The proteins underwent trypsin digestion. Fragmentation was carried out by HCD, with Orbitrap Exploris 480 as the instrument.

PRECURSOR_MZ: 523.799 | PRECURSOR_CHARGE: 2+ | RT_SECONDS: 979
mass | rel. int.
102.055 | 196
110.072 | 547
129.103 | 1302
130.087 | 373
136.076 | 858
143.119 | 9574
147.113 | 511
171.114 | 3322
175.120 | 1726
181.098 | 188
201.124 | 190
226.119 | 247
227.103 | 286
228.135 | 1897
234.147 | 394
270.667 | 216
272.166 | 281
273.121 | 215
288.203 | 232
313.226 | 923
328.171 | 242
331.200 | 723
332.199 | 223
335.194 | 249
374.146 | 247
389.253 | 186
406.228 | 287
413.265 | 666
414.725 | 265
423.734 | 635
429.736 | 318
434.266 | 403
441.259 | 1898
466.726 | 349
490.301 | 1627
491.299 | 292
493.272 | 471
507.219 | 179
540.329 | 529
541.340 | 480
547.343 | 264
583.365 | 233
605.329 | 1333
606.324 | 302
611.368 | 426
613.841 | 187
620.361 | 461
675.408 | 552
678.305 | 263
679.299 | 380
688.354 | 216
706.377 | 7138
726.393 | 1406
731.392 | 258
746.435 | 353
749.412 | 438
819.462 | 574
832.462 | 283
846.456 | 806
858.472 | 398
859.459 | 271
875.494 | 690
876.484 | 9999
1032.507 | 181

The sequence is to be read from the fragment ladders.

Precursor m/z = 523.799, charge = 2+, neutral mass = 1045.583 Da.

y series, read from the C-terminus, starting from water plus a proton (19.018):
y1 175.120: +156.102 = R
y2 288.203: +113.083 = L/I
y3 389.253: +101.050 = T
y4 490.301: +101.048 = T
y5 605.329: +115.028 = D
y6 706.377: +101.048 = T
y7 819.462: +113.085 = L/I
y8 876.484: +57.022 = G
Last y ion to MH+: 170.11 = possibly A + V, or G + L/I

We read the b series from the N-terminus, starting from a proton (1.007):
b2 171.114: +170.107 = possibly A + V, or G + L/I
b3 228.135: +57.021 = G

Combined: (170.107 Da)GLTDTTLR. These steps give only the mass of each gap. Any L could be I.

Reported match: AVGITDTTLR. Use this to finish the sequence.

170.107 = AV (calculated 170.106)
The peptide's calculated mass is 1045.577 Da.

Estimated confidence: 0.99
Interpreted peaks: y1+ 175.120, y2+ 288.203, y3+ 389.253, y4+ 490.301, y5+ 605.329, y6+ 706.377, y7+ 819.462, y8+ 876.484, b2+ 171.114, b3+ 228.135, y8-H2O+ 858.472, y8-NH3+ 859.459, y8-H2O++ 429.736, a2+ 143.119
Likely interfering peptide: RGNIVADPETLATSK, 3+, precursor 524.62. Ions: y1+ 147.113, y2+ 234.147, y3+ 335.194, b4+ 441.259, b5+ 540.329, b6+ 611.368, y6+ 620.361, b7+ 726.393, y7+ 749.412, y8+ 846.456